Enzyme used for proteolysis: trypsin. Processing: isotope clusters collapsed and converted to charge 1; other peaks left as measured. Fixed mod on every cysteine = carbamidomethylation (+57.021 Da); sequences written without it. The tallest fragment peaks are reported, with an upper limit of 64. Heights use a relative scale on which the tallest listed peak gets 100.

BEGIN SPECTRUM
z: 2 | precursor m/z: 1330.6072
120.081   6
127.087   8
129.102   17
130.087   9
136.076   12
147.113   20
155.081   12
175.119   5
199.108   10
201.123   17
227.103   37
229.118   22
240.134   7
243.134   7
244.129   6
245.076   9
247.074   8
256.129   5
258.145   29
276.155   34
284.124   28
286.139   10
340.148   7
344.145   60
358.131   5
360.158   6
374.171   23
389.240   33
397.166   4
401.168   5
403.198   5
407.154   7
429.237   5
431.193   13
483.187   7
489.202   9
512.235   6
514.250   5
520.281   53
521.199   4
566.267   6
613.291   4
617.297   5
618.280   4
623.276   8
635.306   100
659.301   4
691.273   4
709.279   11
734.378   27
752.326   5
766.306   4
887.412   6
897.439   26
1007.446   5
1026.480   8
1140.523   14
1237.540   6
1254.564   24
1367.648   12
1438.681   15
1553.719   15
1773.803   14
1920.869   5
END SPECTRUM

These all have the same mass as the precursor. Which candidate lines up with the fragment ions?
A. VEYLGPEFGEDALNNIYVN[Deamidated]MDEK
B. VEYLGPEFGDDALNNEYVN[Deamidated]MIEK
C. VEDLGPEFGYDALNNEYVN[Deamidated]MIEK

C, VEDLGPEFGYDALNNEYVN[Deamidated]MIEK.

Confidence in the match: 99%
What each peak is: 120.081 imm(F), 127.087 internal GP-CO, 129.102 y1-H2O, 130.087 y1-NH3, 136.076 imm(Y), 147.113 y1, 155.081 internal GP, 199.108 internal PE-CO, 201.123 a2, 227.103 internal PE, 229.118 b2, 243.134 internal IE, 245.076 internal ED, 247.074 internal N[Deamidated]M, 258.145 y2-H2O, 276.155 y2, 284.124 internal GPE, 286.139 internal DLG, 344.145 b3, 360.158 internal N[Deamidated]MI, 374.171 internal PEF, 389.240 y3, 407.154 internal NEY, 431.193 internal GPEF, 483.187 internal FGYD, 489.202 internal N[Deamidated]MIE, 514.250 b5, 520.281 y4, 521.199 internal NNEY, 617.297 y5-H2O, 618.280 y5-NH3, 635.306 y5, 709.279 internal PEFGYD, 734.378 y6, 887.412 b8, 897.439 y7, 1026.480 y8, 1140.523 y9, 1237.540 y10-NH3, 1254.564 y10, 1367.648 y11, 1438.681 y12, 1553.719 y13, 1773.803 y15, 1920.869 y16